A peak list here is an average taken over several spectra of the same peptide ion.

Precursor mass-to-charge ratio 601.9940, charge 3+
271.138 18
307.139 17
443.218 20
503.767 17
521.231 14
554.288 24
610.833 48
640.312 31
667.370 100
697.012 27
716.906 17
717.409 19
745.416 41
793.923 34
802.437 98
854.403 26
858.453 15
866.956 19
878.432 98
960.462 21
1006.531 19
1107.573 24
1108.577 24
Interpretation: AENGVILTKPFLDVC[+57.0215]K
Probability: 99%
Could also be: -
PTMs: carbamidomethylation on C15
Calculated mass: 1802.9601 Da
Stretches of unproven order: P10-L12, D13-V14, C15-K16
Interpreted peaks:
| m/z | ion |
|---|---|
| 667.370 | y11++ |
| 802.437 | y14++ |
| 878.432 | y7 |
| 610.833 | y10++ |
| 745.416 | y13++ |
| 793.923 | y14-NH3++ |
| 554.288 | y9++ |
| 1108.577 | y9 13C |
| 1107.573 | y9 |
| 866.956 | y15++ |
| 717.409 | y12++ 13C |
| 1006.531 | y8 |
| 271.138 | internal-NGV |
| 307.139 | y2 |
| 716.906 | y12++ |
| 503.767 | y8++ |
| 858.453 | y15-NH3++ |
| 521.231 | y4 |

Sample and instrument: Source species: Zea mays. Fragment ions were generated by CID.